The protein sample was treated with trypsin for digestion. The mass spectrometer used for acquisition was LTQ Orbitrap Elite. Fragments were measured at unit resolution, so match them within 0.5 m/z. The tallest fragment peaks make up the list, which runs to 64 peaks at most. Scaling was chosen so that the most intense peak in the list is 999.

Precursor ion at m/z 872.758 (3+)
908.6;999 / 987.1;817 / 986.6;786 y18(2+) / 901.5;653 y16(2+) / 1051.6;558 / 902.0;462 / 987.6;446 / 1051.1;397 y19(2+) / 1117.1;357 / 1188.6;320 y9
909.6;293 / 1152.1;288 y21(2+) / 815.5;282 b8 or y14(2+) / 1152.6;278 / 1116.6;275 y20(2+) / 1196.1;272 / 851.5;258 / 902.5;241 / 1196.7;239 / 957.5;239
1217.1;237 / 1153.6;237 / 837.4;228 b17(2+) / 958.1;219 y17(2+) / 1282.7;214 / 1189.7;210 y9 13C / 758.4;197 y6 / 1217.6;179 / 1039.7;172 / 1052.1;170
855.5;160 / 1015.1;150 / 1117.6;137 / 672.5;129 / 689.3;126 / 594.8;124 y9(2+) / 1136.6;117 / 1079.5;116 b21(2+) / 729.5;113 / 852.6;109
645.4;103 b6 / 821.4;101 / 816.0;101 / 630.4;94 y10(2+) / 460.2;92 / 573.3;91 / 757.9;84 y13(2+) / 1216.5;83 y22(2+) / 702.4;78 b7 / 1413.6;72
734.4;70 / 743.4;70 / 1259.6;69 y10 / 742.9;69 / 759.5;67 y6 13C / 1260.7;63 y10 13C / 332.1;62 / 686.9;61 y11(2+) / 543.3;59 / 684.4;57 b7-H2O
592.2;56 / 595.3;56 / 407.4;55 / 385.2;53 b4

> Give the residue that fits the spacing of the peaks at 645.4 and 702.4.
The spacing of 57.0 matches glycine (G), whose residue mass is 57.0.

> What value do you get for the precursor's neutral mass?
2615.252 Da, i.e. (m/z − 1.00728) × 3.

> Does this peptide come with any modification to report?
No, there is none to report.

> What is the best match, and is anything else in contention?
LAEAMEGLATDAALAPFWSPDHFR
Certainty: 99%